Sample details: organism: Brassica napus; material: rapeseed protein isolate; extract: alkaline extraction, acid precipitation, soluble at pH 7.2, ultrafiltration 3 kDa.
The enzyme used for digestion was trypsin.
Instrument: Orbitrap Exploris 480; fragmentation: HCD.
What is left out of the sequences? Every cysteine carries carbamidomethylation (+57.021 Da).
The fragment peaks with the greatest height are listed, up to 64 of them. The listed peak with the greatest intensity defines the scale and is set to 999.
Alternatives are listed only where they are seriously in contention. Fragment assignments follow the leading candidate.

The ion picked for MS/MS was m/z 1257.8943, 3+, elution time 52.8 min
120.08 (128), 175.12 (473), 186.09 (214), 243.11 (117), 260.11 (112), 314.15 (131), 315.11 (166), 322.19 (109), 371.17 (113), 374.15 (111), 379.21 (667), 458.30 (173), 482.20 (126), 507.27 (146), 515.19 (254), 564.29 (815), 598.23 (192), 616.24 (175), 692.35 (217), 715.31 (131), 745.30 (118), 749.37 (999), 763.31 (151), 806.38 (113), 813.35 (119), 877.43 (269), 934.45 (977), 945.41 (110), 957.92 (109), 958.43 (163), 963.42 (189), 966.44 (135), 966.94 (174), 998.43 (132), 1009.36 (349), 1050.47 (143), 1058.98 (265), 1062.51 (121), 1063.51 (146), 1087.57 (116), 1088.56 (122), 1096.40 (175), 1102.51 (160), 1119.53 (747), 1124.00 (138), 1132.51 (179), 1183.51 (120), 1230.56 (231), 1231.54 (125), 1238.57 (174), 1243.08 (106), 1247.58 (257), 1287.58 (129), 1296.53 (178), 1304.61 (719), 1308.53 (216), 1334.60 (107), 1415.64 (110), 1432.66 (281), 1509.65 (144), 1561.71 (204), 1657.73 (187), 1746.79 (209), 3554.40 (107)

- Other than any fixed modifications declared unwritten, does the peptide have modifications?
  Yep: oxidation on M10.

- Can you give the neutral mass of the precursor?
  In daltons, 3770.661, from (m/z − 1.00728) × 3.

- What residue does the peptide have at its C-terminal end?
  Arginine, R.

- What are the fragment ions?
  - y1, 175.12
- y2, 322.19
- y3, 379.21
- y4, 507.27
- y5, 564.29
- y6, 692.35
- y7, 749.37
- y8, 877.43
- y9, 934.45
- y10, 1062.51
- y11, 1119.53
- y12, 1247.58
- y13, 1304.61
- y14, 1432.66
- y15, 1561.71
- y17, 1746.79
- y19(2+), 966.44
- y21(2+), 1058.98
- y22(2+), 1132.51
- y24(2+), 1230.56
- b7, 715.31
- b9, 963.42
- y11-17, 1102.51
- y13-17, 1287.58
- y14-17, 1415.64
- y19-17(2+), 957.92
- y21-17(2+), 1050.47
- y22-17(2+), 1124.00
- b9-18, 945.41
- GQ internal, 186.09
- GQG internal, 243.11
- QGQ internal, 314.15
- PGC internal, 315.11
- GQGQ internal, 371.17
- PGCAE internal, 515.19
- PGCAET internal, 616.24
- immonium F, 120.08
- y19-17(2+) iso1, 958.43
- y19(2+) iso1, 966.94
- y10 iso1, 1063.51

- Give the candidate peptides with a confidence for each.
  #1 VTPGCAETFM[+15.9949]DSPVFGQGQGQEQGQGQGQGQGQGFR (confidence 0.85)
#2 VTPGCAETFMDSP[+15.9949]VFGQGQGQEQGQGQGQGQGQGFR (confidence 0.05)

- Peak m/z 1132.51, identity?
  Ion: y22(2+). m/z: 1132.51. Corresponds to the last 22 residues (FGQGQGQEQGQGQGQGQGQGFR), charge 2+.

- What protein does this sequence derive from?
  11S globulin (HID58_063934, A0ABQ7Z8J4, Brassica napus), residues 101 to 136 (other genes whose proteins hold it: 1).

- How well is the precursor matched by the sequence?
  Referenced to the computed m/z of 1257.8885, the error is +4.6 ppm.